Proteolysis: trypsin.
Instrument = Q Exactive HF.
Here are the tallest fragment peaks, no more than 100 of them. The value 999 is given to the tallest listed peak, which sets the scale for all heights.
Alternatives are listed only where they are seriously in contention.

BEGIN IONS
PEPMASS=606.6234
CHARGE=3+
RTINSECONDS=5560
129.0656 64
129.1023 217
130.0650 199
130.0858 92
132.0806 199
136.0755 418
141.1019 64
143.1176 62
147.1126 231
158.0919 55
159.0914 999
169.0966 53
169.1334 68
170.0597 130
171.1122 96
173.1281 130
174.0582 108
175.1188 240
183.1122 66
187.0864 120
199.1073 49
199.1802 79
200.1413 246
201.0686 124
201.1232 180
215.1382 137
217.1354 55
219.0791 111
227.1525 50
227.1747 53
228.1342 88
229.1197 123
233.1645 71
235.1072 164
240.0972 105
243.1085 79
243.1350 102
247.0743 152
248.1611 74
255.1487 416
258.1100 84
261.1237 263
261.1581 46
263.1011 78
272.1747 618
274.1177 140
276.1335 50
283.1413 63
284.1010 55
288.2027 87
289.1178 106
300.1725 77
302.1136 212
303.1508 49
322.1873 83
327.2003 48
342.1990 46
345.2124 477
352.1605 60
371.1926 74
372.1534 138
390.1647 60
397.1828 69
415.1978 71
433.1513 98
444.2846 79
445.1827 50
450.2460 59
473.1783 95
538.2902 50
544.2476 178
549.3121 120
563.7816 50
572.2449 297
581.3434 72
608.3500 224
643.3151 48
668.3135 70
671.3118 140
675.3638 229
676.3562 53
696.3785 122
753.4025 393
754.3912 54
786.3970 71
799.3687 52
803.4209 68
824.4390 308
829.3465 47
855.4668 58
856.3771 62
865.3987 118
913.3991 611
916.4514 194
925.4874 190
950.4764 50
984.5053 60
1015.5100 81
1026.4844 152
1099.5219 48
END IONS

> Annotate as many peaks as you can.
m/z 147.1126: y1
m/z 248.1611: y2
m/z 345.2124: y3
m/z 444.2846: y4
m/z 581.3434: y5
m/z 696.3785: y6
m/z 916.4514: y8
m/z 1015.5100: y9
m/z 786.3970: y13^2+
m/z 247.0743: b2
m/z 433.1513: b3
m/z 129.1023: y1-H2O
m/z 130.0858: y1-NH3
m/z 327.2003: y3-H2O
m/z 563.7816: y10-NH3^2+
m/z 219.0791: a2
m/z 352.1605: int(DHV)
m/z 371.1926: int(LEQ)
m/z 415.1978: int(DWL)
m/z 473.1783: int(GYDH)
m/z 136.0755: immonium Y
m/z 159.0914: immonium W

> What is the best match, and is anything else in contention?
  MDWLEQVGYDHVPTK [99%]

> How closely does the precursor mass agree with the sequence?
Calculated m/z: 606.6224; error: +1.6 ppm.

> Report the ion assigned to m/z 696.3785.
The m/z 696.3785 peak is y6, meaning the last 6 residues (DHVPTK), charge 1+.

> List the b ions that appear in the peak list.
b2 and b3.

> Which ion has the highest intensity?
The peak at m/z 159.0914 belongs to immonium W, i.e. the immonium ion of tryptophan.